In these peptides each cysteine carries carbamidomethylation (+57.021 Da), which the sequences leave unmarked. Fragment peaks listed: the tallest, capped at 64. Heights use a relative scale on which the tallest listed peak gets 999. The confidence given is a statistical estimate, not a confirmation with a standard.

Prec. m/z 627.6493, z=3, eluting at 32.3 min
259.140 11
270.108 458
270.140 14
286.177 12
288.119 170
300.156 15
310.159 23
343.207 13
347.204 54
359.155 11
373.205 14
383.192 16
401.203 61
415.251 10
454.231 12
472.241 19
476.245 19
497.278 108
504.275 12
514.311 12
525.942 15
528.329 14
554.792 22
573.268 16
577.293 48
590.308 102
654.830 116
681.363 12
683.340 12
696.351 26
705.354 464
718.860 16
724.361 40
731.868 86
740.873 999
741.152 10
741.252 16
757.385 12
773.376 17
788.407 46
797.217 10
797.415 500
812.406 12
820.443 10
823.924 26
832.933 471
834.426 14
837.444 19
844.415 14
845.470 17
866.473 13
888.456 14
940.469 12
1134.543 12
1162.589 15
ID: DTALATEADRLFTEATR
Match confidence: near certain
PTMs: none | Theoretical neutral mass: 1879.9276 Da | Bonds covered: 13 of 16 | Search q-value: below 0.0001 | From protein: Putative pterin-4-alpha-carbinolamine dehydratase (BHS09_33970, A0AAE6G625) | Order not shown by the fragments: D1-T2, A15-R17
Identified fragments: y2-NH3 = 259.14 | b3-H2O = 270.11 | int(TAL) = 286.18 | b3 = 288.12 | y3 = 347.20 | a4 = 373.21 | b4-H2O = 383.19 | b4 = 401.20 | b5-H2O = 454.23 | b5 = 472.24 | y4 = 476.25 | y8++ = 497.28 | y9++ = 554.79 | y5 = 577.29 | y10++ = 590.31 | y11++ = 654.83 | y12-H2O++ = 696.35 | y12++ = 705.35 | y6 = 724.36 | y13-H2O++ = 731.87 | y13++ = 740.87 | y14-H2O++ = 788.41 | y14++ = 797.42 | y15-H2O++ = 823.92 | y15++ = 832.93 | y7 = 837.44 | y10-NH3 = 1162.59

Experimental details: The biological material was derived from Myxococcus xanthus. Conditions of this sample: material: cells; treatment: biotin 100 µM and cephalexin 35 µg/ml; time: 4 h; medium: 1% CTT liquid medium; extract: streptavidin enrichment of biotinylated proteins, on-bead tryptic digest. Cleavage enzyme: trypsin. Peptides were fragmented with HCD and the spectra were recorded on Orbitrap Exploris 480.